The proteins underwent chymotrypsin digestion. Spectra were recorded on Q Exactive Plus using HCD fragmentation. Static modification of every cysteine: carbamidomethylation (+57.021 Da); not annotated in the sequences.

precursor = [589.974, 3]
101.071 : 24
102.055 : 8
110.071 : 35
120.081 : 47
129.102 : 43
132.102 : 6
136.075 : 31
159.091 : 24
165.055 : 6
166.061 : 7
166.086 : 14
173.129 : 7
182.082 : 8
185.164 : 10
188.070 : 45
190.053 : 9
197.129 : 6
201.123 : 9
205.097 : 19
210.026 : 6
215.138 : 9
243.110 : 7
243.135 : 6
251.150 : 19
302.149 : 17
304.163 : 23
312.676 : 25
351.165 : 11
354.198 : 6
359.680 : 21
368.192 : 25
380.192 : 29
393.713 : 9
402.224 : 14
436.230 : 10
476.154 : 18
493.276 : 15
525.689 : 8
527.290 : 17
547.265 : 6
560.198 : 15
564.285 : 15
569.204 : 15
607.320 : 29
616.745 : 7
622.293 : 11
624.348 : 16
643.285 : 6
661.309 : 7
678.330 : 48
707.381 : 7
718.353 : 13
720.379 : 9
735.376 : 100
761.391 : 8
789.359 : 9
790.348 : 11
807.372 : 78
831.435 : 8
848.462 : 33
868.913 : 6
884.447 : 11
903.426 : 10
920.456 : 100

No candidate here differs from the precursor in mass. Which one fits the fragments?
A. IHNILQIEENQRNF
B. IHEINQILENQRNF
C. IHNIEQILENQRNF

IHEINQILENQRNF, listed as B.

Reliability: confident
Marked peaks: y7 = 920.456, b6 = 735.376, y6 = 807.372, y5 = 678.330, imm. F = 120.081, imm. H = 110.071, b7 = 848.462, b5 = 607.320, b3 = 380.192, b6^2 = 368.192, imm. Q = 101.071, b5^2 = 304.163, b6-17^2 = 359.680, b2 = 251.150, y4 = 564.285, b4 = 493.276, y1 = 166.086, b6-17 = 718.353, y6-17 = 790.348, y7-17 = 903.426, y3 = 436.230, int(EI-28) = 215.138, y6-18 = 789.359, imm. E = 102.055, b7-17 = 831.435, y5-17 = 661.309, a6 = 707.381, int(NQ) = 243.110, int(EI) = 243.135, y4-17 = 547.265